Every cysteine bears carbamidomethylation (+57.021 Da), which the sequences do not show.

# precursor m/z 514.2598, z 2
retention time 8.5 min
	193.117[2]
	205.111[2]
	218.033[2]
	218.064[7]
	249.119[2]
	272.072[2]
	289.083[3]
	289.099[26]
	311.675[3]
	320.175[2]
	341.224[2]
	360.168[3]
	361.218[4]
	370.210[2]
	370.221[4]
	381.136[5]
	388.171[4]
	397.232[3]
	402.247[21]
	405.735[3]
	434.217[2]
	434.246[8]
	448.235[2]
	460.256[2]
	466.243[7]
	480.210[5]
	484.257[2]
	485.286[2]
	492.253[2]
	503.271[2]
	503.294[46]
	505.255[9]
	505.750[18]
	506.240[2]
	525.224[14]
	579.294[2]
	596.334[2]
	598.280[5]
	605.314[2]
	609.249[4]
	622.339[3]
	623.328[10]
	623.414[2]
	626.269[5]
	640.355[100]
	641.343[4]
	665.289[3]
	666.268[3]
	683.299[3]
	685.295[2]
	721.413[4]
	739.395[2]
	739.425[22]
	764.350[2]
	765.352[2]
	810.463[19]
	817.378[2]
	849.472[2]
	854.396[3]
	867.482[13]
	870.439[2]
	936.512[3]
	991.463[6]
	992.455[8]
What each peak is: [(402.247, "y4"), (503.294, "y5"), (640.355, "y6"), (739.425, "y7"), (370.210, "y7++"), (810.463, "y8"), (405.735, "y8++"), (867.482, "y9"), (434.246, "y9++"), (218.064, "b2"), (289.099, "b3"), (388.171, "b4"), (525.224, "b5"), (626.269, "b6"), (683.299, "b7"), (485.286, "y5-H2O"), (622.339, "y6-H2O"), (623.328, "y6-NH3"), (311.675, "y6-H2O++"), (721.413, "y7-H2O"), (361.218, "y7-H2O++"), (849.472, "y9-H2O"), (665.289, "b7-H2O"), (764.350, "b8-H2O"), (598.280, "a6"), (505.255, "parent-H2O++"), (505.750, "parent-NH3++")]
First choice: CGAVHTGVAR (99%)
Mods: only the fixed ones | Elemental formula: C41H70N16O13S | Calculated monoisotopic mass: 1026.5029 Da | Explained intensity: 78% | Cleavages seen: 7 of 9 | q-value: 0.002 | Observed mass: 1026.505 Da | Order not fixed by the main ion series: V8-R10

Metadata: Digestion protease: trypsin. Instrument of acquisition: timsTOF Pro.